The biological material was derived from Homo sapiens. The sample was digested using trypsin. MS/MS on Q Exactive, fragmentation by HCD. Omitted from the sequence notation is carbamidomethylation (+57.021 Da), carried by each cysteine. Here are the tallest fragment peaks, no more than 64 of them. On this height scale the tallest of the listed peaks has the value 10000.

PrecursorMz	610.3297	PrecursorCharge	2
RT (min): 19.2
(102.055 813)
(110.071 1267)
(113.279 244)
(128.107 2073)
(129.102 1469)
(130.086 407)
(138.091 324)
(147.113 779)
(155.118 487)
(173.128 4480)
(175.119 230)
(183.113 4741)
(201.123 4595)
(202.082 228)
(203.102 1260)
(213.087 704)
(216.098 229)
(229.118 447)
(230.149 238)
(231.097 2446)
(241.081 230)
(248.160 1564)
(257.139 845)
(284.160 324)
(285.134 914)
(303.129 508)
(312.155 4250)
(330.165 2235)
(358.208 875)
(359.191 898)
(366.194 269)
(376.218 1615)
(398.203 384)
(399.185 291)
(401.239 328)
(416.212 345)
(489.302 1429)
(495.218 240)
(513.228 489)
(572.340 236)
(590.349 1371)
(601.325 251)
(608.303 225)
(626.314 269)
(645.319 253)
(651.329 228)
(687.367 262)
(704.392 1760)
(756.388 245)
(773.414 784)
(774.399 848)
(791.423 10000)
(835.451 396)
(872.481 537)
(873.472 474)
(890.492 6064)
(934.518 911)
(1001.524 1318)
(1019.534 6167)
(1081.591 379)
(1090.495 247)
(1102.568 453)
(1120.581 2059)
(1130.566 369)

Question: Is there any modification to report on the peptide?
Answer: No, there is none to report.

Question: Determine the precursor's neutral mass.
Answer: The expression (m/z − 1.00728) × 2 evaluates to 1218.645 Da.

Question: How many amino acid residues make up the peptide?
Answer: 11 residues long.

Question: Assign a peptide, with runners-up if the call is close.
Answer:
1) VTEVSNTLQTK [0.99]

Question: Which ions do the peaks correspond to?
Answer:
| m/z | ion |
|---|---|
| 102.06 | immonium E |
| 129.10 | y1-H2O+ |
| 130.09 | y1-NH3+ |
| 147.11 | y1+ |
| 173.13 | a2+ |
| 183.11 | b2-H2O+ |
| 201.12 | b2+ |
| 202.08 | internal SN |
| 203.10 | internal TE-CO |
| 213.09 | internal TE-H2O |
| 216.10 | internal NT |
| 229.12 | internal EV |
| 230.15 | y2-H2O+ |
| 231.10 | internal TE |
| 248.16 | y2+ |
| 303.13 | internal SNT |
| 312.16 | b3-H2O+ |
| 330.17 | b3+ |
| 358.21 | y3-H2O+ |
| 359.19 | y3-NH3+ |
| 376.22 | y3+ |
| 416.21 | internal SNTL |
| 489.30 | y4+ |
| 572.34 | y5-H2O+ |
| 590.35 | y5+ |
| 601.33 | prec-H2O++ |
| 687.37 | y6-NH3+ |
| 704.39 | y6+ |
| 773.41 | y7-H2O+ |
| 774.40 | y7-NH3+ |
| 791.42 | y7+ |
| 872.48 | y8-H2O+ |
| 873.47 | y8-NH3+ |
| 890.49 | y8+ |
| 1001.52 | y9-H2O+ |
| 1019.53 | y9+ |
| 1102.57 | y10-H2O+ |
| 1120.58 | y10+ |